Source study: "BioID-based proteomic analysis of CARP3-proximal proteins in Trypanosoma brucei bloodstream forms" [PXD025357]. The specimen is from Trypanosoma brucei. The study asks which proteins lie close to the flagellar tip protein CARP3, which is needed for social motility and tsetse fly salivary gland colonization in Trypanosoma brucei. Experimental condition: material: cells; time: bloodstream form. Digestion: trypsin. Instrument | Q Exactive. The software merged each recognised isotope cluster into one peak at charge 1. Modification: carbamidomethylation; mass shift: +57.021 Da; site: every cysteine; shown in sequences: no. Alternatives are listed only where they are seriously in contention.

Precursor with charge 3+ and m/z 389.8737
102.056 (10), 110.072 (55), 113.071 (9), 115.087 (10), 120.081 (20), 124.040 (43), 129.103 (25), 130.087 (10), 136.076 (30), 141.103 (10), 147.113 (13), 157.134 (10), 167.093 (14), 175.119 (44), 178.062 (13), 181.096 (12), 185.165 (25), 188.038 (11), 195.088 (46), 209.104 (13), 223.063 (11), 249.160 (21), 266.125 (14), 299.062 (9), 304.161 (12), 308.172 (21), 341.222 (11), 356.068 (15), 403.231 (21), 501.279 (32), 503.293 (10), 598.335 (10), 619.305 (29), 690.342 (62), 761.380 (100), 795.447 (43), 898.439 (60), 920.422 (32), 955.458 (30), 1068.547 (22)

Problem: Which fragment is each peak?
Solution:
102.056  Imm-E
110.072  Imm-H
167.093  internal GH-CO
175.119  y1+
185.165  a2+
195.088  internal GH
209.104  internal HA
266.125  internal GHA
304.161  y2+
308.172  internal LGH
403.231  y3+
619.305  y5+
690.342  y6+
761.380  y7+
898.439  y8+
955.458  y9+
1068.547  y10+

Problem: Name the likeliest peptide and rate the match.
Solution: VLGHAASEVER (0.99)

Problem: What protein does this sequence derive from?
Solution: LMBR1-like membrane protein (Tb06.4M18.60, Q584V8), residues 537 to 547.

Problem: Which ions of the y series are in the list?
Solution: y1, y2, y3, y5, y6, y7, y8, y9 and y10.

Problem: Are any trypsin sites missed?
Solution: Zero missed sites.

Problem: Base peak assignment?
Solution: The ion at m/z 761.380 is y7+, corresponding to the last 7 residues (AASEVER), charge 1+.